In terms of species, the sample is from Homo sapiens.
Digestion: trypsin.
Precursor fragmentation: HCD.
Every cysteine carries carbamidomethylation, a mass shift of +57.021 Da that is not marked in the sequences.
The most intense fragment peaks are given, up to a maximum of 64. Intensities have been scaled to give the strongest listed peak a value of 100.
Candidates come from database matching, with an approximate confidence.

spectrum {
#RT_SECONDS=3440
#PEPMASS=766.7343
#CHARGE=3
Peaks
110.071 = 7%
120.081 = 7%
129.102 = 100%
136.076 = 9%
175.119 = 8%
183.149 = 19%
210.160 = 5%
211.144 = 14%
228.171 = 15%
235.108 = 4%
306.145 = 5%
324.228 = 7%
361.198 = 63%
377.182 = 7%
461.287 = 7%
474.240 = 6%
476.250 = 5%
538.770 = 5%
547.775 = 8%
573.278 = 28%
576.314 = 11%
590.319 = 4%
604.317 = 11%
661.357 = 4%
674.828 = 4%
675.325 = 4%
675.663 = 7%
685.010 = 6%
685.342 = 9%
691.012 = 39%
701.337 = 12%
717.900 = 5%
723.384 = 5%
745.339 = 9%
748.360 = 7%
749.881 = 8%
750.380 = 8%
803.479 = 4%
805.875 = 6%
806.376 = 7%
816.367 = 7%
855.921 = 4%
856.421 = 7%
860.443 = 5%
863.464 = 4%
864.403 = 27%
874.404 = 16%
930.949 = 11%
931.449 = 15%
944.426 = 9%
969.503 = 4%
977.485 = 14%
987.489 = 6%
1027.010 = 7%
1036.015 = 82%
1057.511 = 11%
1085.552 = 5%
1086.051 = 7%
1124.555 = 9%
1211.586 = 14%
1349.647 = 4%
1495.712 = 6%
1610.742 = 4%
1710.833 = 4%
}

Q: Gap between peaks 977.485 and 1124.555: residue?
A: They sit 147.070 apart, and that matches phenylalanine (F) (residue mass 147.068).

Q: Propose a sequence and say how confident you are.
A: KVPLLHN[+0.9840]FHSFLYQPDWR, near certain

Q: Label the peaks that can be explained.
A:
ion	m/z
H immonium	110.071
F immonium	120.081
Y immonium	136.076
y1	175.119
b2-H2O	210.160
b2-NH3	211.144
b2	228.171
SF internal	235.108
PLL internal	324.228
y2	361.198
PLLH internal	461.287
y4	573.278
PLLHN[+0.9840] internal	576.314
b11(2+)	661.357
y10(2+)	674.828
y10(2+) M+1	675.325
y16(3+)	691.012
y5	701.337
b12(2+)	717.900
PLLHN[+0.9840]F internal	723.384
y11(2+)	748.360
b7	803.479
y12(2+)	805.875
y12(2+) M+1	806.376
b14(2+)	863.464
y6	864.403
y13(2+)	874.404
y14(2+)	930.949
y14(2+) M+1	931.449
b16(2+)	969.503
y7	977.485
y15(2+)	987.489
y16-H2O(2+)	1027.010
y16(2+)	1036.015
y17(2+)	1085.552
y17(2+) M+1	1086.051
y8	1124.555
y9	1211.586
y11	1495.712
y12	1610.742